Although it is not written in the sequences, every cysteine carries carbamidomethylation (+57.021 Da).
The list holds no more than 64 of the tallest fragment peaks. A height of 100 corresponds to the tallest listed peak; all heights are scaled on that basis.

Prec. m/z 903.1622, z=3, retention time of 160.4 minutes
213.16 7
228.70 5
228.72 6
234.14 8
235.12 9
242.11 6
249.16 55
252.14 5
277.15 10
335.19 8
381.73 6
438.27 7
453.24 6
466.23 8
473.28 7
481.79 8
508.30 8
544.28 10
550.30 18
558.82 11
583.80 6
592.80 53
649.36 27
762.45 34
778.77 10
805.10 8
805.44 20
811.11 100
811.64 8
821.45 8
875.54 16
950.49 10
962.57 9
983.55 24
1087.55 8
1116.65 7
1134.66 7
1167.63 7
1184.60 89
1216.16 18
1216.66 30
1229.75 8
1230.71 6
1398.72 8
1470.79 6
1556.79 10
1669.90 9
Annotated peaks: y2 at 234.14, y3 at 335.19, y4 at 466.23, y7 at 821.45, y8 at 950.49, y9 at 1087.55, y9^2 at 544.28, y10 at 1184.60, y10^2 at 592.80, y12 at 1398.72, y14 at 1556.79, y15 at 1669.90, y22^2 at 1167.63, y23^2 at 1216.16, y23^3 at 811.11, b2 at 277.15, y10-18^2 at 583.80, b4-18 at 453.24, b11-17 at 1134.66, a2 at 249.16, VL internal at 213.16, PH internal at 235.12, PPG internal at 252.14, PPGAQV internal at 550.30, y23^2 M+1 at 1216.66
Hits:
1. YLPPGAQVVLLSATLPHEILEMTSK 99%
Modifications: none
Calculated mass: 2706.4666 Da
Explained intensity: 67%
Cleavages seen: 12 of 24
Measured neutral mass: 2706.465 Da

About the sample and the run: The sample was obtained from Caenorhabditis elegans. Experimental condition: material: whole animals, neuronal proteins labelled by TurboID; genotype: pan-neuronal pkc-1(A160E) gain of function; pan-neuronal TurboID; time: young adult; extract: streptavidin-enriched proteins, total peptides. The digesting enzyme was trypsin. Acquisition details: instrument Q Exactive HF, fragmentation HCD.